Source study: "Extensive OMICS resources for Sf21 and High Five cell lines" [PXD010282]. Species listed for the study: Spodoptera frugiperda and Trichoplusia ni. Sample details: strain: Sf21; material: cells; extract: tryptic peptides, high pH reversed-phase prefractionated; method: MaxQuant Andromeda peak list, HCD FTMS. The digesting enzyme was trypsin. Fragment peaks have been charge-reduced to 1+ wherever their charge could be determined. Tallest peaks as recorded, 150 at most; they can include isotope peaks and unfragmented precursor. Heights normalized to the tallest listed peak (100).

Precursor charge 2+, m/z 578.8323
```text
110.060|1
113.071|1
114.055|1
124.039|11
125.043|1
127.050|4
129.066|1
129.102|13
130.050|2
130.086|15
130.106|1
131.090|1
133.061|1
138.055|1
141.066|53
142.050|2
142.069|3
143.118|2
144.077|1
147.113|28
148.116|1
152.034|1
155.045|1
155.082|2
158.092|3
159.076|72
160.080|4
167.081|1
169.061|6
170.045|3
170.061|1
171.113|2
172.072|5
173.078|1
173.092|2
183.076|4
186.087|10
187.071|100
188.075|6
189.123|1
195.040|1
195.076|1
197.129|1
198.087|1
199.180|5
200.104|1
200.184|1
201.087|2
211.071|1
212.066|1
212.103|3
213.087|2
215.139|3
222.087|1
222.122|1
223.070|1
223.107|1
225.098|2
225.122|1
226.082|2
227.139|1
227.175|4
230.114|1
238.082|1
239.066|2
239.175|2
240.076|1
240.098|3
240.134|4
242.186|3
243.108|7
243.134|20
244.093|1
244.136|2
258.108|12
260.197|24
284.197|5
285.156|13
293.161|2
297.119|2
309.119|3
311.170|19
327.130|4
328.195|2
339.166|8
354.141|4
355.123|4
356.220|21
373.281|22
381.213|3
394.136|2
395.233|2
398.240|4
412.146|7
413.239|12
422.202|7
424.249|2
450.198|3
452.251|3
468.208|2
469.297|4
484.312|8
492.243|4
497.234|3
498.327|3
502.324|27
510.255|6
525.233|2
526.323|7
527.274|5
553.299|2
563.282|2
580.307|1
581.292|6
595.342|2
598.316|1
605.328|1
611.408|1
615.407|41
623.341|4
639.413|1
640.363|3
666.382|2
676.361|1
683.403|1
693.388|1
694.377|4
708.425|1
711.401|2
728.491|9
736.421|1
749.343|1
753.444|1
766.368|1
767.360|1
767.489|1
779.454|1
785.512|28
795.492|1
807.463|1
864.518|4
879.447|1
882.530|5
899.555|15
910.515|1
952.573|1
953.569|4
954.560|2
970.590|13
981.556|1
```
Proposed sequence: GEANGLIELLK, 99%
Elemental formula: C51H89N13O17 | Calculated monoisotopic mass: 1155.6499 Da | Bond coverage: 9 of 10 | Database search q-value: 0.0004 | Measured neutral mass: 1155.650 Da | Stretches of unproven order: G1-E2
Marked peaks: y1-H2O = 129.102, y1-NH3 = 130.086, y1-H2O 13C = 130.106, y1-NH3 13C = 131.090, internal GL-CO = 143.118, internal NG-CO = 144.077, y1 = 147.113, y1 13C = 148.116, internal AN-CO = 158.092, a2 = 159.076, a2 13C = 160.080, b2-H2O = 169.061, internal GL = 171.113, internal NG = 172.072, internal EA-CO = 173.092, internal EA-H2O = 183.076, internal AN = 186.087, b2 = 187.071, b2 13C = 188.075, internal LI-CO = 199.180, internal LI-CO 13C = 200.184, internal EA = 201.087, internal IE-CO = 215.139, internal IE-H2O = 225.122, internal LI = 227.175, a3 = 230.114, b3-H2O = 240.098, y2-H2O = 242.186, internal ANG = 243.108, internal IE = 243.134, internal IE 13C = 244.136, b3 = 258.108, y2 = 260.197, internal GLI = 284.197, internal NGL = 285.156, b4-H2O = 354.141, b4-NH3 = 355.123, internal LIE = 356.220, y3 = 373.281, internal NGLI = 398.240, b5-NH3 = 412.146, internal GLIE = 413.239, y4-H2O = 484.312, y4 = 502.324, b6-NH3 = 525.233, y5 = 615.407, y6 = 728.491, b8-H2O = 766.368, b8-NH3 = 767.360, y7 = 785.512, y8-NH3 = 882.530, y8 = 899.555, y9-H2O = 952.573, y9-NH3 = 953.569, y9 = 970.590